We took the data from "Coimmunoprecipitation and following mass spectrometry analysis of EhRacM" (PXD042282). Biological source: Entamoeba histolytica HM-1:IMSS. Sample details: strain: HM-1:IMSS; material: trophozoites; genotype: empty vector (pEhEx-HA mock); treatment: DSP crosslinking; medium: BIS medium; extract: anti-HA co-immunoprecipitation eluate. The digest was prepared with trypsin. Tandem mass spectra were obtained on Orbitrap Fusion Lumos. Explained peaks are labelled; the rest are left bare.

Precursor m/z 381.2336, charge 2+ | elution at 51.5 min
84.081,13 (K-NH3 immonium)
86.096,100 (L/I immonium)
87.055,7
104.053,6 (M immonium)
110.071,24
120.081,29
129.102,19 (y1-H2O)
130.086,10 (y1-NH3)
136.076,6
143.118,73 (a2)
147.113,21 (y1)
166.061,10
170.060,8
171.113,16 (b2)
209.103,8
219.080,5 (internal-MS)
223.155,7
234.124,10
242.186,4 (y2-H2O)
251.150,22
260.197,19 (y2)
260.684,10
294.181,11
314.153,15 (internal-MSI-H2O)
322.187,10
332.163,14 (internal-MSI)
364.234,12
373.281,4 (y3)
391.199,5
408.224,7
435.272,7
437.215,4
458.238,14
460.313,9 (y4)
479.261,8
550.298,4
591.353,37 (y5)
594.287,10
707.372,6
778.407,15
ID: AVMSILK [0.99]
Formula: C34H64N8O9S
Calculated mass: 760.4517 Da
Mass error: +1.2 ppm
Explained intensity: 59%
Bond coverage: 5 of 6
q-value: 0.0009
From protein: Coactosin (EHI_168340, C4M4P4)
Location: 96-102
Species: Entamoeba histolytica
Order not fixed by the main ion series: A1-V2
Probable co-eluting peptide: LLHALDANFK/3 at m/z 381.22, with 294.181 = y2, 364.234 = b3, 408.224 = y3, 435.272 = b4, 479.261 = y4, 594.287 = y5, 707.372 = y6, 778.407 = y7